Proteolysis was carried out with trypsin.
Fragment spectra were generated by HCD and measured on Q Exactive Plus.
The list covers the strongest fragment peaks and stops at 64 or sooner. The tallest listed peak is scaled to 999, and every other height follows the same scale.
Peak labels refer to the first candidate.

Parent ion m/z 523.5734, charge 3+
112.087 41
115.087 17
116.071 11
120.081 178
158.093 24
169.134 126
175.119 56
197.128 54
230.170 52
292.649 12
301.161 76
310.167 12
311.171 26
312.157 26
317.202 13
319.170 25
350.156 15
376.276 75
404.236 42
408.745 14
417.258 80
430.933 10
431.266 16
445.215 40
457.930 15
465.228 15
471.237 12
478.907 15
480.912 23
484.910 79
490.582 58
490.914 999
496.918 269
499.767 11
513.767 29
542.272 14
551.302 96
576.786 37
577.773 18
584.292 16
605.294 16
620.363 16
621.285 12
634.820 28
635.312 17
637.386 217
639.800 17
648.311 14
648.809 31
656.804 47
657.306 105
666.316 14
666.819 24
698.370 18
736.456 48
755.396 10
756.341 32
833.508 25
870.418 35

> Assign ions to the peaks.
112.087 → imm(R-NH3)
120.081 → imm(F)
158.093 → y1-NH3
175.119 → y1
230.170 → cleaved tag
301.161 → y3-H2O
317.202 → b1
319.170 → y3
350.156 → y6^2+
404.236 → b2
445.215 → y5-H3PO4
490.914 → precursor-H3PO4^3+
513.767 → b7^2+
542.272 → b8^2+
551.302 → b3
576.786 → b9-H3PO4^2+
577.773 → y11-H3PO4^2+
605.294 → b10-H3PO4^2+
648.809 → b11-H3PO4^2+
698.370 → b4
755.396 → b5
870.418 → b6

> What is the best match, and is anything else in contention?
(+229.16)-SSFFGDRGS(+79.97)GSR
Chance of being right: 0.98
Other possibilities: none found